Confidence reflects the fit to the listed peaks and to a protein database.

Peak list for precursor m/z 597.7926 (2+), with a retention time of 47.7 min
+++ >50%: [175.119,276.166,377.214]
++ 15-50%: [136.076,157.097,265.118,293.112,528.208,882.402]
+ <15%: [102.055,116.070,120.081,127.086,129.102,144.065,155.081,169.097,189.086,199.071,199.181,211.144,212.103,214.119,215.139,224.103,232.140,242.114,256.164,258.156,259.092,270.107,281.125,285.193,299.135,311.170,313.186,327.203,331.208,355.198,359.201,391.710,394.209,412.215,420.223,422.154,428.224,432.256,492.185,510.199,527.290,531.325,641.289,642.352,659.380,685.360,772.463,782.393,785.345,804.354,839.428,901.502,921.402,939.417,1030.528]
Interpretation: VGVGPGSIC[Trioxidation]TTR [fairly high, 90%]
Modifications: trioxidation on C9
Error: -0.3 ppm
Share of listed intensity explained: 61%
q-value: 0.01
Explained peaks: y1+ = 175.119, y2+ = 276.166, y3+ = 377.214, y4+ = 528.208, y5+ = 641.289, y7+ = 785.345, y8+ = 882.402, y9+ = 939.417, b2+ = 157.097, b3+ = 256.164, b4+ = 313.186, y2-H2O+ = 258.156, y3-H2O+ = 359.201, y4-H2O+ = 510.199, y9-H2O+ = 921.402, a2+ = 129.102, a4+ = 285.193, internal-GP-CO = 127.086, internal-GP = 155.081, internal-GPG = 212.103, internal-GVG = 214.119, internal-PGS-H2O = 224.103, internal-PGS = 242.114, internal-GPGS = 299.135, internal-GVGP = 311.170, internal-PGSI = 355.198

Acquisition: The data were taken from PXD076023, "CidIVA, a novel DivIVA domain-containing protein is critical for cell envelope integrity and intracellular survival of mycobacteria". Experimental condition: organism: Mycobacterium smegmatis; material: cell lysate immunoprecipitate; treatment: anti-FLAG pull-down; time: 12 h growth. Peptides were generated by digestion with trypsin. MS/MS on orbitrap, fragmentation by HCD.